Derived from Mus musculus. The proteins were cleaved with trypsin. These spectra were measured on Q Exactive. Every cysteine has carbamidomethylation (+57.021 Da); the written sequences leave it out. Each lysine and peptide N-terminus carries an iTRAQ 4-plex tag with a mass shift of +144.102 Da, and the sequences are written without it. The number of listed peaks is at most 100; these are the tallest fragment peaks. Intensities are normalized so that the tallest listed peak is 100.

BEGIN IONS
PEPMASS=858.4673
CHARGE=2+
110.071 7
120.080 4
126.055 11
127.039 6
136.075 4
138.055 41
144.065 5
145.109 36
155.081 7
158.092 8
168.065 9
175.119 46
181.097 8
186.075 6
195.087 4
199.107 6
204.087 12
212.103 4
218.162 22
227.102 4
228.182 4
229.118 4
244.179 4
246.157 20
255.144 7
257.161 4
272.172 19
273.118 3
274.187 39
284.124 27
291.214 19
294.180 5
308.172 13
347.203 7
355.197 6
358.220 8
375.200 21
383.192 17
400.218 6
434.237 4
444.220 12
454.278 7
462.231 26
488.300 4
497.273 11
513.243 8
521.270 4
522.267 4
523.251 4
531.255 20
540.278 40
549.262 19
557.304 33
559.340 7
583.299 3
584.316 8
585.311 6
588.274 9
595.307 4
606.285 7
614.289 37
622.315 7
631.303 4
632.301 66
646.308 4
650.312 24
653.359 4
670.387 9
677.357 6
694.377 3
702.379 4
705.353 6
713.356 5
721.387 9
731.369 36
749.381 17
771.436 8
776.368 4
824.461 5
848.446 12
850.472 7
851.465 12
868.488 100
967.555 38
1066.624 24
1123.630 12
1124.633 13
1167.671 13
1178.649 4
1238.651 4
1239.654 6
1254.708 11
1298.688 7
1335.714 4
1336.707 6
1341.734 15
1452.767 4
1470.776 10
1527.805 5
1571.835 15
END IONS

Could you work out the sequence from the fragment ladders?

The precursor ion at m/z 858.4673 carries charge 2+, so its neutral mass is 1714.920 Da.

Beginning at water plus a proton (19.018), read the y ions from the C-terminus:
y1 175.119: +156.101 = R
y2 274.187: +99.068 = V
y ion 557.304: +283.117 = a gap (could be P + W, in either order)
y ion 670.387: +113.083 = L/I
y ion 771.436: +101.049 = T
y ion 868.488: +97.052 = P
y ion 967.555: +99.067 = V
y ion 1066.624: +99.069 = V
y ion 1167.671: +101.047 = T
y ion 1254.708: +87.037 = S
y ion 1341.734: +87.026 = S
y ion 1470.776: +129.042 = E
From the last y ion to the whole peptide (MH+): 245.15 = T with the terminal +144.10

b series | from N-terminus | start H+ (1.007):
b1 246.157: +245.150 = T with the terminal +144.10
b2 375.200: +129.043 = E
b3 462.231: +87.031 = S
b4 549.262: +87.031 = S
b5 650.312: +101.050 = T
b6 749.381: +99.069 = V
b7 848.446: +99.065 = V

Putting the steps together: TESSTVVPTL(283.117 Da)VR. This is not a full sequence. Mass does not tell L from I, so L stands for either.

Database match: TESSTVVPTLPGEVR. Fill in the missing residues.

PGE accounts for the 283.117 gap (calc. 283.117).
Calculated mass 1714.922 Da; observed 1714.920 Da.

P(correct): 0.99
Fragment matches: 145.11: whole tag | 155.08: int PG | 158.09: y1-NH3 | 175.12: y1 | 181.10: int PT-H2O | 199.11: int PT | 218.16: a1 | 229.12: int EV | 246.16: b1 | 257.16: y2-NH3 | 274.19: y2 | 284.12: int PGE | 347.20: a2 | 375.20: b2 | 383.19: int PGEV | 434.24: a3 | 444.22: b3-H2O | 462.23: b3 | 521.27: a4 | 531.26: b4-H2O | 540.28: y5-NH3 | 549.26: b4 | 557.30: y5 | 595.31: int PTLPGE | 622.32: a5 | 632.30: b5-H2O | 650.31: b5 | 653.36: y6-NH3 | 670.39: y6 | 721.39: a6 | 731.37: b6-H2O | 749.38: b6 | 771.44: y7 | 848.45: b7 | 850.47: y8-H2O | 851.47: y8-NH3 | 868.49: y8 | 967.56: y9 | 1066.62: y10 | 1167.67: y11 | 1254.71: y12 | 1341.73: y13 | 1452.77: y14-H2O | 1470.78: y14